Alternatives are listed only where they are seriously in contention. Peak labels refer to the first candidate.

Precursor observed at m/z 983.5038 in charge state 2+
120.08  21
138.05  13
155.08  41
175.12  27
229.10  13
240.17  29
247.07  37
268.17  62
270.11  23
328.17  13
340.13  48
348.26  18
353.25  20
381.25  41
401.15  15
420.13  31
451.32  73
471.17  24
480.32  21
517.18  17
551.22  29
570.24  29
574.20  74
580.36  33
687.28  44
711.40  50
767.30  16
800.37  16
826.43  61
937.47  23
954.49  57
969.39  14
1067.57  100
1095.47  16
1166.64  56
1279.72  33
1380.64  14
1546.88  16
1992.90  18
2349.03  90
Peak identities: [(451.32, "y1"), (580.36, "y2"), (711.40, "y3"), (826.43, "y4"), (954.49, "y5"), (1067.57, "y6"), (1166.64, "y7"), (1279.72, "y8"), (1546.88, "y11"), (420.13, "b3"), (517.18, "b4"), (574.20, "b5"), (687.28, "b6"), (800.37, "b7"), (937.47, "y5-NH3"), (155.08, "int(PG)"), (247.07, "int(MD)"), (268.17, "int(PGL)"), (270.11, "int(DPG)"), (381.25, "int(PGLL)"), (401.15, "int(MDPG)"), (480.32, "int(PGLLV)")]
Candidates:
* [Acetyl]-MMDPGLLVLQDMEK[TMTpro] (prob. 99%)
Mods: acetylation on the N-terminus and a TMTpro tag on K14; Chemical formula: C79[13C]7H145N17[15N]2O26S3; Monoisotopic mass: 1964.9946 Da; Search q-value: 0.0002; Species: Rattus norvegicus; Residues whose order the peaks leave open: M1-D3

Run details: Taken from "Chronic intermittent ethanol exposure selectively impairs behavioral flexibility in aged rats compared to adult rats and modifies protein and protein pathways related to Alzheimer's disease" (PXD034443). Species: Rattus norvegicus. The sample: material: hippocampus; time: aged (70 weeks old at start); tmt mix: ethanol gavage and water gavage rats; fraction: 22. Digest: trypsin. Tandem mass spectra were obtained on Q Exactive HF.